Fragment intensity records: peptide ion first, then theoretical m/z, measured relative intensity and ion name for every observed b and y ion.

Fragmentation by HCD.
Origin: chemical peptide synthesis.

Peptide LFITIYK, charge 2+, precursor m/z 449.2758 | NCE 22
BEGIN PEAKS
147.113 | 0.02 = y1
261.160 | 0.39 = b2
310.176 | 0.06 = y2
319.200 | 0.01 = y5²⁺
374.244 | 0.02 = b3
392.734 | 0.02 = y6²⁺
423.260 | 0.03 = y3
475.292 | 0.01 = b4
524.308 | 0.20 = y4
637.392 | 1.00 = y5
784.460 | 0.32 = y6
END PEAKS

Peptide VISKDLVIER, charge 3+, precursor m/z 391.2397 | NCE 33
BEGIN PEAKS
175.119 | 0.50 = y1
213.160 | 0.09 = b2
304.162 | 0.26 = y2
417.246 | 0.81 = y3
436.764 | 0.10 = y7²⁺
480.280 | 0.14 = y8²⁺
499.300 | 0.02 = b9²⁺
516.314 | 0.35 = y4
536.822 | 0.03 = y9²⁺
543.314 | 0.13 = b5
629.398 | 0.43 = y5
656.398 | 0.10 = b6
744.425 | 1.00 = y6
872.520 | 0.10 = y7
959.552 | 0.15 = y8
END PEAKS

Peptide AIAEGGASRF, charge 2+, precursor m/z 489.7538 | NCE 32
BEGIN PEAKS
166.086 | 0.05 = y1
185.128 | 0.42 = b2
256.166 | 0.11 = b3
385.208 | 0.01 = b4
409.219 | 0.06 = y3
480.257 | 0.03 = y4
537.278 | 0.11 = y5
594.299 | 0.73 = y6
723.342 | 0.39 = y7
794.379 | 1.00 = y8
END PEAKS

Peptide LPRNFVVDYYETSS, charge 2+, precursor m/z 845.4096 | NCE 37
BEGIN PEAKS
106.050 | 0.03 = y1
193.082 | 0.16 = y2
294.130 | 0.04 = y3
367.245 | 0.05 = b3
413.750 | 0.01 = b7²⁺
471.264 | 0.18 = b8²⁺
481.288 | 0.03 = b4
552.795 | 0.01 = b9²⁺
628.357 | 0.10 = b5
727.425 | 0.19 = b6
826.493 | 0.14 = b7
941.520 | 1.00 = b8
1104.584 | 0.26 = b9
1267.647 | 0.07 = b10
1396.690 | 0.07 = b11
END PEAKS

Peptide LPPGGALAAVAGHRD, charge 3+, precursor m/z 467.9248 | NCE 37
BEGIN PEAKS
134.045 | 0.15 = y1
211.144 | 0.16 = b2
214.106 | 0.09 = y3²⁺
242.617 | 0.06 = y4²⁺
278.135 | 0.17 = y5²⁺
290.146 | 0.10 = y2
327.670 | 0.06 = y6²⁺
398.707 | 0.03 = y8²⁺
427.205 | 0.09 = y3
484.226 | 0.52 = y4
493.277 | 0.25 = b6
555.263 | 1.00 = y5
596.315 | 0.10 = y13²⁺
606.361 | 0.09 = b7
644.841 | 0.05 = y14²⁺
654.332 | 0.50 = y6
677.398 | 0.12 = b8
725.369 | 0.51 = y7
748.435 | 0.06 = b9
796.406 | 0.54 = y8
909.490 | 0.24 = y9
980.527 | 0.04 = y10
1037.549 | 0.09 = y11
1094.570 | 0.21 = y12
END PEAKS

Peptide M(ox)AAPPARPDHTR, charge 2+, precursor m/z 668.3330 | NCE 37
BEGIN PEAKS
175.119 | 0.34 = y1
219.080 | 0.22 = b2
276.167 | 0.06 = y2
290.117 | 0.14 = b3
413.226 | 1.00 = y3
523.778 | 0.28 = y9²⁺
559.297 | 0.13 = y10²⁺
594.815 | 0.12 = y11²⁺
625.305 | 0.14 = y5
923.440 | 0.14 = b9
949.496 | 0.03 = y8
END PEAKS

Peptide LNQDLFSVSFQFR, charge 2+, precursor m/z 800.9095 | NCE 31
BEGIN PEAKS
175.119 | 0.11 = y1
228.134 | 0.19 = b2
322.187 | 0.09 = y2
356.193 | 0.09 = b3
450.246 | 0.11 = y3
471.220 | 0.27 = b4
584.304 | 0.10 = b5
597.314 | 0.13 = y4
684.346 | 0.62 = y5
687.346 | 0.02 = y11²⁺
731.372 | 0.06 = b6
783.415 | 0.34 = y6
870.447 | 0.99 = y7
1017.515 | 1.00 = y8
1130.599 | 0.33 = y9
1245.626 | 0.37 = y10
1373.685 | 0.17 = y11
END PEAKS

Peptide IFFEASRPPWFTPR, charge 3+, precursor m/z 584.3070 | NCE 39
BEGIN PEAKS
175.119 | 0.14 = y1
261.160 | 0.25 = b2
272.172 | 0.13 = y2
373.219 | 0.04 = y3
402.214 | 0.05 = y6²⁺
450.740 | 0.20 = y7²⁺
520.288 | 0.09 = y4
528.791 | 0.03 = y8²⁺
572.307 | 0.10 = y9²⁺
607.825 | 0.56 = y10²⁺
672.346 | 0.52 = y11²⁺
706.367 | 0.05 = y5
745.881 | 1.00 = y12²⁺
803.420 | 0.11 = y6
819.415 | 0.32 = y13²⁺
900.473 | 0.62 = y7
END PEAKS

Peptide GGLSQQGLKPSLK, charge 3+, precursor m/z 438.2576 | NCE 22
BEGIN PEAKS
115.050 | 0.03 = b2
228.134 | 0.05 = b3
315.166 | 0.02 = b4
371.745 | 0.01 = y7²⁺
435.774 | 0.03 = y8²⁺
444.282 | 0.02 = y4
499.803 | 0.08 = y9²⁺
543.319 | 1.00 = y10²⁺
599.861 | 0.16 = y11²⁺
742.482 | 0.01 = y7
END PEAKS

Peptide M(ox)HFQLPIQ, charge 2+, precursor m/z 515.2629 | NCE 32
BEGIN PEAKS
147.076 | 0.82 = y1
260.160 | 0.09 = y2
280.618 | 0.05 = b4²⁺
285.102 | 0.17 = b2
337.160 | 0.03 = b5²⁺
357.213 | 0.20 = y3
385.686 | 0.11 = b6²⁺
432.170 | 0.16 = b3
560.229 | 0.47 = b4
673.313 | 1.00 = b5
770.365 | 0.10 = b6
883.449 | 0.19 = b7
END PEAKS

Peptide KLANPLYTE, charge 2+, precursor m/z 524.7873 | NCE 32
BEGIN PEAKS
148.060 | 0.55 = y1
242.186 | 0.02 = b2
249.108 | 1.00 = y2
262.663 | 0.03 = b5²⁺
313.223 | 0.05 = b3
319.205 | 0.03 = b6²⁺
400.737 | 0.02 = b7²⁺
412.171 | 0.08 = y3
427.266 | 0.33 = b4
451.261 | 0.02 = b8²⁺
622.308 | 0.07 = y5
637.403 | 0.58 = b6
800.466 | 0.50 = b7
901.514 | 0.10 = b8
END PEAKS

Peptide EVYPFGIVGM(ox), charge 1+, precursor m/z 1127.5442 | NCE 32
BEGIN PEAKS
166.053 | 0.27 = y1
223.075 | 0.79 = y2
229.118 | 0.35 = b2
322.143 | 0.68 = y3
392.182 | 0.20 = b3
435.227 | 0.11 = y4
489.234 | 0.08 = b4
492.249 | 0.19 = y5
636.303 | 0.02 = b5
639.317 | 0.08 = y6
693.324 | 0.37 = b6
736.370 | 1.00 = y7
806.408 | 0.33 = b7
899.433 | 0.19 = y8
905.477 | 0.06 = b8
962.498 | 0.02 = b9
END PEAKS

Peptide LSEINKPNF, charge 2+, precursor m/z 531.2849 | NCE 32
BEGIN PEAKS
166.086 | 0.13 = y1
201.123 | 0.54 = b2
280.129 | 0.09 = y2
330.166 | 0.34 = b3
366.706 | 0.02 = y6²⁺
377.182 | 1.00 = y3
443.250 | 0.03 = b4
505.277 | 0.37 = y4
619.320 | 0.72 = y5
732.404 | 0.56 = y6
861.446 | 0.50 = y7
896.484 | 0.04 = b8
948.479 | 0.69 = y8
END PEAKS

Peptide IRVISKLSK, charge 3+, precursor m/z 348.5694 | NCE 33
BEGIN PEAKS
135.600 | 0.01 = b2²⁺
147.113 | 0.37 = y1
185.134 | 0.02 = b3²⁺
234.145 | 0.90 = y2
238.166 | 0.02 = y4²⁺
270.192 | 1.00 = b2
281.682 | 0.03 = y5²⁺
285.192 | 0.01 = b5²⁺
347.229 | 0.44 = y3
349.240 | 0.03 = b6²⁺
369.261 | 0.62 = b3
405.782 | 0.08 = b7²⁺
449.298 | 0.02 = b8²⁺
465.808 | 0.03 = y8²⁺
475.324 | 0.07 = y4
482.345 | 0.20 = b4
562.356 | 0.11 = y5
569.377 | 0.12 = b5
697.472 | 0.15 = b6
END PEAKS